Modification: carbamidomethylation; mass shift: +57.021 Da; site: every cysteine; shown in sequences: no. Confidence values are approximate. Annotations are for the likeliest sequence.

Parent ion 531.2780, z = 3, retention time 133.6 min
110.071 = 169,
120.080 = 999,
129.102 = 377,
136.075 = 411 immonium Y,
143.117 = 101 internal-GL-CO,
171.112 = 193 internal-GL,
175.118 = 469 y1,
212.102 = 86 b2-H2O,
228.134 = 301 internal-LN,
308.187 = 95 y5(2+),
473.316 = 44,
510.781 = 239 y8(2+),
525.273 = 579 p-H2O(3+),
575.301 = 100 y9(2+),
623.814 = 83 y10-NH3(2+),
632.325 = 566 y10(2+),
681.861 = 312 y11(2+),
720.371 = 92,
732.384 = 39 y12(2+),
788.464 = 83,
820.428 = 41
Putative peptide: QTVNEYLEGLNRR
Confidence: 99%
Formula: C67H110N22O23
Precursor error: +0.5 ppm
Share of listed intensity explained: 66%
Cleavages seen: 7 of 12
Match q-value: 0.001
From protein: C4-dicarboxylate transport sensor protein DctB (PP_1067, Q88NY6)
Neutral mass: 1590.812 Da
Order taken from the database: Y6-E8, G9-R12

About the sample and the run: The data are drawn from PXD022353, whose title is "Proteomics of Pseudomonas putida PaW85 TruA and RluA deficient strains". Origin (species): Pseudomonas putida KT2440. The protease used was trypsin. These spectra were measured on LTQ Orbitrap XL.